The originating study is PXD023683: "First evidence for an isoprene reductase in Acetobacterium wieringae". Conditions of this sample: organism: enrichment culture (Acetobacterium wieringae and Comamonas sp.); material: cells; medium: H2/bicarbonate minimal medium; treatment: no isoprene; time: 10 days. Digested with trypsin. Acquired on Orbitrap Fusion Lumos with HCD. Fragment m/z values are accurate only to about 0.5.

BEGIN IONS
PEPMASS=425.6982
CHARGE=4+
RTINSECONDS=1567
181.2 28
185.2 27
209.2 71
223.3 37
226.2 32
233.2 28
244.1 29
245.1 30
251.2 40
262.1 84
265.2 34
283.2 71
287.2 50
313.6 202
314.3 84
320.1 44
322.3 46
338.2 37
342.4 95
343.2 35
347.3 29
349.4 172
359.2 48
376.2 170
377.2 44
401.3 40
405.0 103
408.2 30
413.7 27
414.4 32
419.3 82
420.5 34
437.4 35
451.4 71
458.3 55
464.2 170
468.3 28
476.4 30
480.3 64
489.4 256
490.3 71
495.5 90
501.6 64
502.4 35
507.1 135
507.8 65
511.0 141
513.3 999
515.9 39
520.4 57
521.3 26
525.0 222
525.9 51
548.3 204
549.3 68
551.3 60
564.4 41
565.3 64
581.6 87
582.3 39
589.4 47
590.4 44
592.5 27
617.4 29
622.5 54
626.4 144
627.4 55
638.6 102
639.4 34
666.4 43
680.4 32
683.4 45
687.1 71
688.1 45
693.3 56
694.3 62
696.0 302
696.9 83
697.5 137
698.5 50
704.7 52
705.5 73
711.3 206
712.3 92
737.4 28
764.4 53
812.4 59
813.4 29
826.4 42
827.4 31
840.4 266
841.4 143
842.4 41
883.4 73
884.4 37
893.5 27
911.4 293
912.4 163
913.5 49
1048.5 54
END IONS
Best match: YFRDEYEAHINDK - 99%
Elemental formula: C76H106N20O25
Precursor mass error: -0.1 ppm
Intensity explained: 36%
Backbone bonds with an ion: 9 of 12
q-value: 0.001
Residues the ladder does not order: R3-E5, D12-K13
Assignments: 262.1 -> y2, 376.2 -> y3, 489.4 -> y4, 626.4 -> y5, 697.5 -> y6, 349.4 -> y6^2, 826.4 -> y7, 413.7 -> y7^2, 495.5 -> y8^2, 464.2 -> y11^3, 513.3 -> y12^3, 711.3 -> b5, 359.2 -> y3-NH3, 693.3 -> b5-H2O, 694.3 -> b5-NH3, 283.2 -> a2, 377.2 -> y3 isotope, 490.3 -> y4 isotope, 627.4 -> y5 isotope, 698.5 -> y6 isotope, 712.3 -> b5 isotope